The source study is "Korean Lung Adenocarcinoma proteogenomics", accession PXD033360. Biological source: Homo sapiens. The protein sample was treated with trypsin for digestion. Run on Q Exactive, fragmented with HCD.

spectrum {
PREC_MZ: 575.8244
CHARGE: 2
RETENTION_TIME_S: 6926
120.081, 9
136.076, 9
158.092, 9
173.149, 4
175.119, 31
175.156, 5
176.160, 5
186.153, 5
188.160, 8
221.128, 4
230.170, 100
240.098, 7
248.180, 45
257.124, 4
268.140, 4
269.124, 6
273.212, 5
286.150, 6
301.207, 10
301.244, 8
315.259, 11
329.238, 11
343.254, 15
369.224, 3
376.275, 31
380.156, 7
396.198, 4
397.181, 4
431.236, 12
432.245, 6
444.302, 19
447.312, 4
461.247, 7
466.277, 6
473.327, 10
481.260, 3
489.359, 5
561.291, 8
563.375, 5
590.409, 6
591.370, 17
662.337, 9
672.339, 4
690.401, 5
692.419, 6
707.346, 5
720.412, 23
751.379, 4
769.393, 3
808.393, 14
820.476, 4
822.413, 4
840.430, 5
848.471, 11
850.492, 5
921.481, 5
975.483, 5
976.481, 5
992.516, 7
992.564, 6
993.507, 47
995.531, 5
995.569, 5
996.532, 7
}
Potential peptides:
* [TMT6plex]-LTFEQQR: 99%
PTMs: a TMT 6/10/11-plex tag on the N-terminus
Molecular formula: C48[13C]4H84N13[15N]O15
Calculated mass: 1149.6345 Da
Intensity explained: 44%
Backbone bonds with an ion: 6 of 6
Protein's organism: Homo sapiens
Assignments:
imm. F	120.081
y_1-NH3	158.092
y_1	175.119
whole tag	230.170
y_2-NH3	286.150
a_1	315.259
b_1	343.254
y_3	431.236
b_2	444.302
a_3	563.375
b_3	591.370
a_4	692.419
y_5	707.346
b_4	720.412
y_6	808.393
a_5	820.476
b_5	848.471